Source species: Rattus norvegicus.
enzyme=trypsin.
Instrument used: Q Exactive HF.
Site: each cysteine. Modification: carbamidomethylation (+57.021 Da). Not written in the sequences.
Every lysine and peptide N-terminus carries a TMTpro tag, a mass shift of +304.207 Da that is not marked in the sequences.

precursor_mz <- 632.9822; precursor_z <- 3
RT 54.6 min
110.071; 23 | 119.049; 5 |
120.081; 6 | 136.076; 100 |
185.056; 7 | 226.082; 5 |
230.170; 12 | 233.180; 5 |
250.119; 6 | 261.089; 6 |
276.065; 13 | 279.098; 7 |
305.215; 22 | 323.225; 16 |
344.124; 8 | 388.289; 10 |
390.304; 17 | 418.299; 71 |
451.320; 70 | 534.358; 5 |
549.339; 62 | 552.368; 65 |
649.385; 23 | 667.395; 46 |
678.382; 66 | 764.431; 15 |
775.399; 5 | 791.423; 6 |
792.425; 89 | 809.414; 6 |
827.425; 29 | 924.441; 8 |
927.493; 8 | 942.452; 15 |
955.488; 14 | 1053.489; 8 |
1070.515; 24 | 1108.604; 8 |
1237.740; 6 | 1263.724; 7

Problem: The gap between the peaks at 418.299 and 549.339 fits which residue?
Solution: The difference is 131.040, which corresponds to methionine (M), residue mass 131.040.

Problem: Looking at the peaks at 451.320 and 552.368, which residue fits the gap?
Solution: The gap is 101.048, which matches threonine (T), residue mass 101.048.

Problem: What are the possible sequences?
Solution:
#1 IMENYDCDTK (very strong, 99%)

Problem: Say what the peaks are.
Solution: 136.08 Y immonium; 261.09 int(ME); 276.07 int(DC); 279.10 int(YD); 305.22 whole tag; 390.30 a1; 418.30 b1; 451.32 y1; 534.36 y2-H2O; 549.34 b2; 552.37 y2; 649.39 y3-H2O; 667.40 y3; 678.38 b3; 764.43 a4; 775.40 b4-NH3; 792.43 b4; 809.41 y4-H2O; 827.43 y4; 924.44 y5-H2O; 927.49 a5; 942.45 y5; 955.49 b5; 1053.49 b6-NH3; 1070.52 b6

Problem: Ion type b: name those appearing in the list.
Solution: b1, b2, b3, b4, b5 and b6.

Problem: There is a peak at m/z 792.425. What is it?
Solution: At m/z 792.425: b4, corresponding to the first 4 residues (IMEN), charge 1+.

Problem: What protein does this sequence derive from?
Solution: ATP-binding cassette sub-family F member 3 (Abcf3, Q66H39), residues 96 to 105.

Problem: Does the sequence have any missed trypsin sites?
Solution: None were missed.